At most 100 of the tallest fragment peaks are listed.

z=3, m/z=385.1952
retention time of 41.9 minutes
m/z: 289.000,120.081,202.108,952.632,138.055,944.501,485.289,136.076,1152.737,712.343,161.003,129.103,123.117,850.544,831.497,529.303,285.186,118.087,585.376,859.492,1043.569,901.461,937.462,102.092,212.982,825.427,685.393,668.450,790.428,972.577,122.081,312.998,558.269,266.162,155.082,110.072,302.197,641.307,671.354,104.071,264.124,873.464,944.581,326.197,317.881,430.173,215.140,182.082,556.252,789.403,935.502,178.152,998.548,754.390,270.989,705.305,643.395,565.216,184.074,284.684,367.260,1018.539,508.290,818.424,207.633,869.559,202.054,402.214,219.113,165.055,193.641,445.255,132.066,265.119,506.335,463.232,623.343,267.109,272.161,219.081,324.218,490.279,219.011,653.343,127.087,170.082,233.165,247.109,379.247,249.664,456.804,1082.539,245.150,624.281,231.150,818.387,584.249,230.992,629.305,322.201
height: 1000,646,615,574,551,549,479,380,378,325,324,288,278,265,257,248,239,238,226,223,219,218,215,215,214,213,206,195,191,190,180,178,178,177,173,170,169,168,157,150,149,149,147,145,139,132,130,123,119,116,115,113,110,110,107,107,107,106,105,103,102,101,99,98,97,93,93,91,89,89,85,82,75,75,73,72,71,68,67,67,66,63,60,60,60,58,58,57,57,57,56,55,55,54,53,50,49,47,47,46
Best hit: AM(+15.99)YEHKIFV
Estimated confidence: 90%
Other possibilities: n/a
Chemical formula: C54H80N12O14S; Theoretical neutral mass: 1152.5638 Da; Intensity explained: 16%; From protein: Glucose-6-phosphate isomerase (GPI, P06744); Organism: Homo sapiens; Observed mass: 1152.564 Da; Residues whose order the peaks leave open: Y3-E4, K6-F8
Labelled peaks:
y1: 118.087
y4: 506.335
y5: 643.395
y5++: 322.201
y7: 935.502
y8: 1082.539
b2: 219.081
y8-CH4SO: 1018.539
b2-CH4SO: 155.082
b5-CH4SO: 584.249
b6-CH4SO: 712.343
b7-CH4SO: 825.427
imm. H: 110.072
imm. F: 120.081
imm. Y: 136.076

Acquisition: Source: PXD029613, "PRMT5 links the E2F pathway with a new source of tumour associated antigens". The sample is from Homo sapiens. Sample details: strain: HCT116; material: colon cancer cells. Protease: none. Data acquired on Orbitrap Fusion Lumos.